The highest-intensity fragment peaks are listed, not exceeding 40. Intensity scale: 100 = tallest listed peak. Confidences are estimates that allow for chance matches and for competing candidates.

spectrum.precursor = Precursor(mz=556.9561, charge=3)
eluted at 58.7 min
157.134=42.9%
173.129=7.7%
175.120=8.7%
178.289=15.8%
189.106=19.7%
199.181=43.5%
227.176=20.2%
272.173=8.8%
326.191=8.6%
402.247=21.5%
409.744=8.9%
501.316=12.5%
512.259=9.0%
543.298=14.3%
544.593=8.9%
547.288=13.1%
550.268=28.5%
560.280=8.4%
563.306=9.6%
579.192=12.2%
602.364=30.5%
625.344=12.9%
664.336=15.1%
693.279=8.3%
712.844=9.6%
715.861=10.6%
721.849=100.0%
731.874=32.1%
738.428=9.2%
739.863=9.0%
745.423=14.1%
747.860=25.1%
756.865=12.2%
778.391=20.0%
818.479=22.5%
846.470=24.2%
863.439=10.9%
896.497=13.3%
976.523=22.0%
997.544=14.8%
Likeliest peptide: LLDSDGATSAILEAHR
Match probability: 99%
Modifications: none
Chemical formula: C70H117N21O26
Calculated monoisotopic mass: 1667.8479 Da
Explained intensity: 39%
Bond coverage: 10 of 15
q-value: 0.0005
Source protein: Multiphosphoryl transfer protein 2 (ptsA, P32670)
Location: 174-189
Measured neutral mass: 1667.846 Da
Residues the ladder does not order: S4-D5, G6-A7, S9-A10, E13-H15
Labelled peaks: 721.85 is y14^2; 199.18 is a2; 227.18 is b2; 778.39 is y15^2; 664.34 is y13^2; 997.54 is y9; 896.50 is y8; 625.34 is y5; 712.84 is y14-18^2; 563.31 is y11^2; 738.43 is y6; 512.26 is y4; 175.12 is y1

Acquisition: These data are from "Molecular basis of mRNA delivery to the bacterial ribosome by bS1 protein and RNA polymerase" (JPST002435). The material is from Escherichia coli. The sample: fraction: peptide SEC fraction 10. Enzyme: trypsin. Measured on Orbitrap Fusion Lumos (HCD).